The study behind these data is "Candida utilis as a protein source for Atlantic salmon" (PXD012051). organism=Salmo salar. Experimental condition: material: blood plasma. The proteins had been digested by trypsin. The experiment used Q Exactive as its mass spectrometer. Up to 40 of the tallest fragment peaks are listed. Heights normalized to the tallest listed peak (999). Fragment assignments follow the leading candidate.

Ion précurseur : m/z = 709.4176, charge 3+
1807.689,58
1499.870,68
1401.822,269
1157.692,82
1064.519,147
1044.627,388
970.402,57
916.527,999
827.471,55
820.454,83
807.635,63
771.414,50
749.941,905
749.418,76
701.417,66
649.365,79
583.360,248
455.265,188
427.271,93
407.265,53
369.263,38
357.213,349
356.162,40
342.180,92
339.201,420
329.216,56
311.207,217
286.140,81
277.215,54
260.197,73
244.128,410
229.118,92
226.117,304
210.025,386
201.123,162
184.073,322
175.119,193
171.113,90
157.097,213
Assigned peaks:
175.12,y1
649.37,y5
916.53,y8
1044.63,y9
1157.69,y10
1401.82,y12
701.42,y12++
749.94,y13++
157.10,b1
244.13,b2
357.21,b3
827.47,y15-NH3++
226.12,b2-H2O
339.20,b3-H2O
329.22,a3
171.11,internal VA
201.12,internal SL
342.18,internal PPF
455.27,internal PPFI
583.36,internal PPFIK
Peptide: (+43.01)-LSLVATPPFIKPGLPYTIR - 90%
Modifications: carbamylation on the N-terminus | Chemical formula: C102H164N24O25 | Monoisotopic mass: 2125.2299 Da | Precursor error: +0.5 ppm | Share of listed intensity explained: 73% | Cleavages seen: 10 of 18 | Protein's organism: Salmo salar | Neutral mass: 2125.231 Da